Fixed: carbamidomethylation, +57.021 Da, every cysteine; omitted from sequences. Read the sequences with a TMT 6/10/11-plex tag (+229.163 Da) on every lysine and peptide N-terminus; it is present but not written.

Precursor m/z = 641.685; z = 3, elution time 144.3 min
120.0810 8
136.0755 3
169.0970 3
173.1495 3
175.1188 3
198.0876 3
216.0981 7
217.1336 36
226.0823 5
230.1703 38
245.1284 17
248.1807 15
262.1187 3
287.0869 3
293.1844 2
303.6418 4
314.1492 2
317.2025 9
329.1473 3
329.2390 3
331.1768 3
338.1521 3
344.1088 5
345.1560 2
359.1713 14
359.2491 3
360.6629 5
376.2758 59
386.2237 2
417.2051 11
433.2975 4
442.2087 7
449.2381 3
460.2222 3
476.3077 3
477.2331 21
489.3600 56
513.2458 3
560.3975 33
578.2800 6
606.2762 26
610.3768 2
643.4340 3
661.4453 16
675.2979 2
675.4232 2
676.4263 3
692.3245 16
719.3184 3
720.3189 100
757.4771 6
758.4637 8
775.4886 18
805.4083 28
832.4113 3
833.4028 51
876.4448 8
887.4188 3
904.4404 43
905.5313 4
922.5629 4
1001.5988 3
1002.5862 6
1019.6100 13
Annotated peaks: 376.28 is y1, 489.36 is y2, 560.40 is y3, 661.45 is y4, 775.49 is y5, 922.56 is y6, 1019.61 is y7, 317.20 is b1, 477.23 is b2, 606.28 is b3, 720.32 is b4, 833.40 is b5, 904.44 is b6, 359.25 is y1-NH3, 643.43 is y4-H2O, 757.48 is y5-H2O, 758.46 is y5-NH3, 905.53 is y6-NH3, 1001.60 is y7-H2O, 1002.59 is y7-NH3, 887.42 is b6-NH3, 449.24 is a2, 578.28 is a3, 692.32 is a4, 805.41 is a5, 876.44 is a6, 169.10 is int. AP, 198.09 is int. NT-H2O, 216.10 is int. NT, 217.13 is int. PF-CO, 245.13 is int. PF, 262.12 is int. FN, 359.17 is int. PFN, 460.22 is int. PFNT, 120.08 is Imm-F, 230.17 is cleaved tag
Possible sequences:
1) SCENLAPFNTALK 99%
Modifications: only the fixed ones
Calculated mass: 1922.0337 Da
Explained intensity: 86%
Observed mass: 1922.033 Da
Stretches of unproven order: none

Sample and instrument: The sample analysed here came from Homo sapiens. Recorded for this sample: material: lung tissue; clinical group: never-smoker lung adenocarcinoma without EGFR or ALK alteration; extract: tryptic peptides, high-pH reversed-phase fraction, global proteome; fraction: 5. Protein cleavage by trypsin. Instrument: Q Exactive, HCD.